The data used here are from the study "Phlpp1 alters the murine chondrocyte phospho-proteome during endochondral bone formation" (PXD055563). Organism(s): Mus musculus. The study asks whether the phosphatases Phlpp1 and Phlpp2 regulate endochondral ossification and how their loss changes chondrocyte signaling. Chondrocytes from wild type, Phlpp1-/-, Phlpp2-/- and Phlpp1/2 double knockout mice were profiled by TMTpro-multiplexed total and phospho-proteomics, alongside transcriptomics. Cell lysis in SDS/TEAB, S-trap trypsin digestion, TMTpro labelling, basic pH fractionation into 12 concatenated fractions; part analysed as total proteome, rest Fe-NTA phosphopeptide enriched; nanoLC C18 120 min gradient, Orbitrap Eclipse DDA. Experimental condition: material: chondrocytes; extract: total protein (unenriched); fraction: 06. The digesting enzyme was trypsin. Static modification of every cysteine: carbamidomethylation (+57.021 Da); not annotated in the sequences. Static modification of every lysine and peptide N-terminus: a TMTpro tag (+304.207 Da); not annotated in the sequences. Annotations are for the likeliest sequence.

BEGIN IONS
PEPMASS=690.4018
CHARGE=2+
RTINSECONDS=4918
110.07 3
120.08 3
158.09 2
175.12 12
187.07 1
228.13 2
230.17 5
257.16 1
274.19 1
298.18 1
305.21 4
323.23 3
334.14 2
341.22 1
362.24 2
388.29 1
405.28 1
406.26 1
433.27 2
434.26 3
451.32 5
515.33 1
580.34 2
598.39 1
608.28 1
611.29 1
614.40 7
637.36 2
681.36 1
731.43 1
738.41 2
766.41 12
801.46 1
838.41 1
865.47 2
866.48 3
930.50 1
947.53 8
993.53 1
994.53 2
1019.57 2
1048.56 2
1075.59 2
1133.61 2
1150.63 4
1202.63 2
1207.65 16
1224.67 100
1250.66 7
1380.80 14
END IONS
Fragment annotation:
imm F	120.08
y(1)-NH3	158.09
y(1)	175.12
y(2)-NH3	257.16
y(2)	274.19
tag ion	305.21
internal FGE	334.14
internal VQL	341.22
b(1)	362.24
a(2)	405.28
b(2)	433.27
y(4)	515.33
b(3)	580.34
y(5)	614.40
b(4)	637.36
a(5)	738.41
b(5)	766.41
b(6)	865.47
y(8)-NH3	930.50
y(8)	947.53
b(7)	993.53
ID: GAFGEVQLVR
ID confidence: very strong
Mods: only the fixed ones
Formula: C56[13C]7H103N15[15N]2O17
Calculated monoisotopic mass: 1378.7893 Da
Explained intensity: 27%
Cleavages seen: 9 of 9
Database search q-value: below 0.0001
Neutral mass: 1378.789 Da